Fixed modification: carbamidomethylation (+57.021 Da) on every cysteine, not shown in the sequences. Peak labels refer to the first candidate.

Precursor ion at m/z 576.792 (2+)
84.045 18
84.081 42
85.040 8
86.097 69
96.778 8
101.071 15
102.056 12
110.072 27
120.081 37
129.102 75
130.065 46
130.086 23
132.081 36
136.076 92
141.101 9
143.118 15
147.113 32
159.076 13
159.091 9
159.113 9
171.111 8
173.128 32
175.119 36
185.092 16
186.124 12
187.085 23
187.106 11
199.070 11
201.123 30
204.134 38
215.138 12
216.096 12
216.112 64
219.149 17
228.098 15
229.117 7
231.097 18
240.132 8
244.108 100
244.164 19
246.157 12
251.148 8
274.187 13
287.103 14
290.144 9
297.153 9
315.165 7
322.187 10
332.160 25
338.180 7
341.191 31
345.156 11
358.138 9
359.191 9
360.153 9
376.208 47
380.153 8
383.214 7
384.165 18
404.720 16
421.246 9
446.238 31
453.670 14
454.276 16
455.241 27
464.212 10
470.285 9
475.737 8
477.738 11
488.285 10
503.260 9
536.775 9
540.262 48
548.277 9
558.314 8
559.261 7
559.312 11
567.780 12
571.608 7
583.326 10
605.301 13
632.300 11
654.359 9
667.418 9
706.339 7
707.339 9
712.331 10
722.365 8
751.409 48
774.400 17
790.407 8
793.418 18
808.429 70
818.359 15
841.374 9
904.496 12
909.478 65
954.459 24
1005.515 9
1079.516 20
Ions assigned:
mz,ion
84.081,imm K-NH3
86.097,imm L/I
110.072,imm H
129.102,y1-H2O+
130.086,y1-NH3+
147.113,y1+
159.091,imm W
186.124,y2-H2O+
187.106,y2-NH3+
204.134,y2+
216.112,a2+
244.108,b2+
341.191,y3+
345.156,b3+
376.208,y7++
384.165,b4-H2O+
404.720,y8++
446.238,y9-H2O++
454.276,y4+
455.241,y9++
548.277,y10++
583.326,y5+
605.301,internal PAT(fo)LHG
654.359,y6+
751.409,y7+
808.429,y8+
909.478,y9+
Suggested sequence: GWTGPAT(fo)LHGK (probable)
PTMs: formylation on T7
Chemical formula: C52H77N15O15
Calculated mass: 1151.5724 Da
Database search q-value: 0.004

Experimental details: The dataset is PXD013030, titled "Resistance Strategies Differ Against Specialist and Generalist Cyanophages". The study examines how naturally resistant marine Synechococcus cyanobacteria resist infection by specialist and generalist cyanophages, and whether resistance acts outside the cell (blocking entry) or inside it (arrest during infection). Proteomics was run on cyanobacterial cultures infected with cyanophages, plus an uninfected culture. Conditions of this sample: organism: Synechococcus; treatment: cyanophage infection. Protein cleavage by trypsin. Instrument = Q Exactive; fragmentation = HCD.